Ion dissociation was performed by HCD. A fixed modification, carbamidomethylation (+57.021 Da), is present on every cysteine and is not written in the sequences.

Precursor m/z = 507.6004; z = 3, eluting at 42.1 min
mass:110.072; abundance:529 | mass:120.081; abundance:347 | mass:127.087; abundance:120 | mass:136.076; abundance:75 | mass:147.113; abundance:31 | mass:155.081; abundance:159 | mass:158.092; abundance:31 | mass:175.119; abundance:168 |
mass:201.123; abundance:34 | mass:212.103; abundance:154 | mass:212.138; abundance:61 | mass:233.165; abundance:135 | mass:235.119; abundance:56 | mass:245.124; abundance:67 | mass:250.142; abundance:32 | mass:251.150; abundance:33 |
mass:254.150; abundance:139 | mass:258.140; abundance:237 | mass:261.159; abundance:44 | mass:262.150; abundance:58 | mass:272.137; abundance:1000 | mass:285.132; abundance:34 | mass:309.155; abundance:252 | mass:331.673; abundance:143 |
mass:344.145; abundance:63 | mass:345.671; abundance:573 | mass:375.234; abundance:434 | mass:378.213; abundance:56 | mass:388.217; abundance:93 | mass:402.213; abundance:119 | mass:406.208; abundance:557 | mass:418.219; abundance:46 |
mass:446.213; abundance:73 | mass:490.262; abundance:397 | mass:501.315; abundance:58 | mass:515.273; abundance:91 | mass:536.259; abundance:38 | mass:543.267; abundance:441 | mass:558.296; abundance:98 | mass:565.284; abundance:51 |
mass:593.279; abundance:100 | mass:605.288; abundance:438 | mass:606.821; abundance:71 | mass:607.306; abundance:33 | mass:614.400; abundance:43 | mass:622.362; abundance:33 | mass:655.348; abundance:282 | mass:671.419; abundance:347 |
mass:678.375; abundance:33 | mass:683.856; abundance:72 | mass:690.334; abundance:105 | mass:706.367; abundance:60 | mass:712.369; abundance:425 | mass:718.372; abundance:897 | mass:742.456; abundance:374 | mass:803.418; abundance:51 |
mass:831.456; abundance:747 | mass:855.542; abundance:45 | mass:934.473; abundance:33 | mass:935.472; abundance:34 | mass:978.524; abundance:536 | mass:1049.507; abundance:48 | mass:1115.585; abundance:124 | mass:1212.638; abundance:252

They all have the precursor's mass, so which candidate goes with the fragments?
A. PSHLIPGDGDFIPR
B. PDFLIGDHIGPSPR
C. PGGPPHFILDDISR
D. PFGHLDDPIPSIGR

PGGPPHFILDDISR, listed as C. Number of matched b and y ions: 2 for A, 3 for B, 25 for C and 3 for D.

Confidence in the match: 99%
Peak annotations: Imm-H at 110.07 | Imm-F at 120.08 | a2 at 127.09 | b2 at 155.08 | y1-NH3 at 158.09 | y1 at 175.12 | int. IS at 201.12 | b3 at 212.10 | int. FI-CO at 233.17 | int. PH at 235.12 | y2-NH3 at 245.12 | int. FI at 261.16 | y2 at 262.15 | b6^2+ at 272.14 | int. HF at 285.13 | b4 at 309.16 | int. LDD at 344.15 | b7^2+ at 345.67 | y3 at 375.23 | a5 at 378.21 | b8^2+ at 402.21 | b5 at 406.21 | y4 at 490.26 | a6 at 515.27 | b6 at 543.27 | y9^2+ at 558.30 | y5 at 605.29 | y10^2+ at 606.82 | y11^2+ at 655.35 | y12^2+ at 683.86 | b7 at 690.33 | y13^2+ at 712.37 | y6 at 718.37 | b8 at 803.42 | y7 at 831.46 | y8 at 978.52 | y9 at 1115.59 | y10 at 1212.64